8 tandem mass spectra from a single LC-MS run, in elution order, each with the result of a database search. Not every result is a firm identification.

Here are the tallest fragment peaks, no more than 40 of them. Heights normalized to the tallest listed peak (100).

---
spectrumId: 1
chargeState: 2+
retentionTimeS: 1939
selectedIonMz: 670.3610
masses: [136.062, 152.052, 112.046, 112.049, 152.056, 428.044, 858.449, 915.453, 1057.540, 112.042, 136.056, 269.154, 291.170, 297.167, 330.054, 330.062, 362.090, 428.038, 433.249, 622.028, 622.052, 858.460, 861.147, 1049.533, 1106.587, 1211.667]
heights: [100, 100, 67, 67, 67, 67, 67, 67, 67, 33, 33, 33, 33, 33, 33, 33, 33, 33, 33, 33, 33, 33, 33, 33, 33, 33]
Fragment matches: y3 +GSK (291.170), y5 +AA (433.249), y10 (858.449), y11 +G (915.453), y13 +AA (1057.540), b13 (1049.533), b14 +G (1106.587)
Rank 1: KGPAAGPAAEGAAGSK
Certainty: 90%
Competing matches: none

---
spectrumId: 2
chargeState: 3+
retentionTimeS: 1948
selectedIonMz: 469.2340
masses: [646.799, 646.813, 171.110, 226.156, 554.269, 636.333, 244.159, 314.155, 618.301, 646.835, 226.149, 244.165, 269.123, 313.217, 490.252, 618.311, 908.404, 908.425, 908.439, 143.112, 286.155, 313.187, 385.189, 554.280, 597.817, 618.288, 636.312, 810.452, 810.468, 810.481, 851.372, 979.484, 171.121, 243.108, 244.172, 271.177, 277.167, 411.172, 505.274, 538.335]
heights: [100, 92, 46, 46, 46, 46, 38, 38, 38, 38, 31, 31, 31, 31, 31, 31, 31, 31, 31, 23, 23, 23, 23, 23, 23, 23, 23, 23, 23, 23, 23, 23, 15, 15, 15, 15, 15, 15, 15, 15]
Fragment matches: y2 +PK (244.165), y3 +S[+79.9663] (411.172), y5 +PK (636.312), y9 (908.425), y12²⁺ +GAA (554.269), y14²⁺ +GA (618.288), y15²⁺ +G (646.799), b2 +IG (171.110), y2-H2O (226.156), y3-H3PO4 (313.187), y5-H3PO4 (538.335), y5-H2O (618.301), y9-H3PO4 (810.452), y12-H3PO4²⁺ (505.274), y15-H3PO4²⁺ (597.817), internal GGAG (243.108)
Rank 1: IGGAGAAGGSAPKS[+79.9663]PK
Certainty: 90%
Competing matches: none

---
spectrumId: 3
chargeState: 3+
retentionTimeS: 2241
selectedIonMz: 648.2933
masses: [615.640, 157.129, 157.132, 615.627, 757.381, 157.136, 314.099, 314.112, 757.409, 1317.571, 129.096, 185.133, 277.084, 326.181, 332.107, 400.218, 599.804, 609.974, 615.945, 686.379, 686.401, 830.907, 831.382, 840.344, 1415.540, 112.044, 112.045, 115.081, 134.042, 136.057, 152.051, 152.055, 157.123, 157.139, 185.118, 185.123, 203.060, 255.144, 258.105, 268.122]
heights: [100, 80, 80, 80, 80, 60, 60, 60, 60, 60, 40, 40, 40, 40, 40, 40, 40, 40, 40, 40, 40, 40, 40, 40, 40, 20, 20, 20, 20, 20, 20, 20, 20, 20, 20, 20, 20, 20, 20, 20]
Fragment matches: y1 +D (134.042), y13 (1415.540), b5 (400.218), b16²⁺ (757.381), y3-H3PO4 (332.107), y13-H3PO4 (1317.571), a2 (157.132), precursor-H3PO4³⁺ (615.627)
Rank 1: ALAGSKPSTKPAADAM[+15.9949]ES[+79.9663]D
Certainty: 35%
Competing matches: ALAGSKPS[+79.9663]TKPAADAM[+15.9949]ESD (10%); ALAGSKPST[+79.9663]KPAADAM[+15.9949]ESD (10%); ALAGS[+79.9663]KPSTKPAADAM[+15.9949]ESD (5%)

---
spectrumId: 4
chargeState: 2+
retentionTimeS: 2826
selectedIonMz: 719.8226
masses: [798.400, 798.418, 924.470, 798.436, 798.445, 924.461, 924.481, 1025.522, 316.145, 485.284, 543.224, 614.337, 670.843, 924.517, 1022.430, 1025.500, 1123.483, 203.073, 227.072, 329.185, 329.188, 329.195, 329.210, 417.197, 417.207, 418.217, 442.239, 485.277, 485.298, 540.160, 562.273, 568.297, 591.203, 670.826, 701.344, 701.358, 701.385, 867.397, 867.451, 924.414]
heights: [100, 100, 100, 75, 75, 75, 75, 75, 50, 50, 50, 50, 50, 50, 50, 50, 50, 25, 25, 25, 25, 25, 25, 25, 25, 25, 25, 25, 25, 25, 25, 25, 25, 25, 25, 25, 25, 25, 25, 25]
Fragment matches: y3 +GPR (329.195), y5 +GV (485.284), y6 +E (614.337), y7 +S (701.358), y8 +P (798.418), y10 +GS[+79.9663] (1022.430), y11 +T (1123.483), b3 +SDI (316.145), b4 +T (417.197), y10-H3PO4 (924.461), y11-H3PO4 (1025.500), precursor-H3PO4²⁺ (670.826)
Rank 1: SDITGS[+79.9663]PSEGVGPR
Certainty: 99%
Competing matches: none

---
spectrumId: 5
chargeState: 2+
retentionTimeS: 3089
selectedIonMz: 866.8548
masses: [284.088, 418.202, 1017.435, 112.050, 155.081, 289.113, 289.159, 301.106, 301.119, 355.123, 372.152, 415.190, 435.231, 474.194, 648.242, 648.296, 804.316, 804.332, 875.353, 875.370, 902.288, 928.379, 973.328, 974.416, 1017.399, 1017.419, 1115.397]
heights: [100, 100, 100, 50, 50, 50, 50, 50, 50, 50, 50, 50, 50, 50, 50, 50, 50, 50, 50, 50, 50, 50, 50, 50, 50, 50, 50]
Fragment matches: y3 +GGR (289.159), y4 +E (418.202), y8 (902.288), y9 +A (973.328), y11 +AA (1115.397), b3 +AND (301.119), b4 +A (372.152), y8-H3PO4 (804.316), y9-H3PO4 (875.353), y11-H3PO4 (1017.419), b3-NH3 (284.088), b4-NH3 (355.123)
Rank 1: ANDAFVAAASS[+79.9663]DDEGGR
Certainty: 75%
Competing matches: ANDAFVAAAS[+79.9663]SDDEGGR (10%)

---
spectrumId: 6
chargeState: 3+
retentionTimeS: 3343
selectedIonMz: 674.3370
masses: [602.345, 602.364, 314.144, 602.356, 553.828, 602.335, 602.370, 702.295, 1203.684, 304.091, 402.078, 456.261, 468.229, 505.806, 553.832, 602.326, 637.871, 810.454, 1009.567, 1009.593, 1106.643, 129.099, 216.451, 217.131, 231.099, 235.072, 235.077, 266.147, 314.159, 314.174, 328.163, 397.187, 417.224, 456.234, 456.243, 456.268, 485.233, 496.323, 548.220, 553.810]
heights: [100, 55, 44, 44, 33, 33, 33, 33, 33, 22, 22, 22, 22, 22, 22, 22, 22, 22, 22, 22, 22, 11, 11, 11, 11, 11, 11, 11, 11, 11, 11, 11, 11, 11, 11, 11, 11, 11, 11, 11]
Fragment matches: y4 (456.261), y10 (1009.567), y11 +P (1106.643), y11²⁺ (553.828), y12 +P (1203.684), y12²⁺ (602.345), y13²⁺ +A (637.871), y16²⁺ +PFT (810.454), b2 +SM[+15.9949] (235.077), b3 +S[+79.9663] (402.078), b3-H3PO4 (304.091), b5-H3PO4 (548.220)
Rank 1: SM[+15.9949]S[+79.9663]PFTAPPPAGTVKPPSR
Certainty: 85%
Competing matches: S[+79.9663]M[+15.9949]SPFTAPPPAGTVKPPSR (5%)

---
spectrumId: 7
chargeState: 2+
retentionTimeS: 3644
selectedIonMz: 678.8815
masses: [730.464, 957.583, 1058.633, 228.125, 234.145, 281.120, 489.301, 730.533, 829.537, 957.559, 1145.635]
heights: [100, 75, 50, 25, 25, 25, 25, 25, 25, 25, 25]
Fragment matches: y2 +SK (234.145), y5 +IAA (489.301), y10 (957.583), y11 +T (1058.633), y12 +S (1145.635), b3-H2O (281.120)
Rank 1: NPSTGAVLQIAASK
Certainty: 90%
Competing matches: none

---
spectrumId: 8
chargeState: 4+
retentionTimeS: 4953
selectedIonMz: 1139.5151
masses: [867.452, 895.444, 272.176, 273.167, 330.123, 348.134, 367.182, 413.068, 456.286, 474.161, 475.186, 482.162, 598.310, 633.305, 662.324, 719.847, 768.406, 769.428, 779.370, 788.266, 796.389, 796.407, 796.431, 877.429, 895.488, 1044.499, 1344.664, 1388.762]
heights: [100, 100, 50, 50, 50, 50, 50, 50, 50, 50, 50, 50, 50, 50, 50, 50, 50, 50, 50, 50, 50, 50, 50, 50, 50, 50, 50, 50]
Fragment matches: y2 +PR (272.176), y4 +LA (456.286), b6 (633.305), b7 +Y (796.389), b8 +V (895.444), b8-H2O (877.429), a8 (867.452)
Rank 1: SHTGLHYVPSFNDFVS[+79.9663]SANDDVEAM[+15.9949]EALAQQQHDM[+15.9949]DLAPR
Certainty: 20%
Competing matches: SHTGLHYVPSFNDFVSS[+79.9663]ANDDVEAM[+15.9949]EALAQQQHDM[+15.9949]DLAPR (20%); SHTGLHYVPS[+79.9663]FNDFVSSANDDVEAM[+15.9949]EALAQQQHDM[+15.9949]DLAPR (15%)

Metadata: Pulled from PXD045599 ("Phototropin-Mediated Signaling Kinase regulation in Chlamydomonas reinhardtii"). The analysed material came from Chlamydomonas reinhardtii. Digestion was done with trypsin. Acquisition was done on TripleTOF 5600.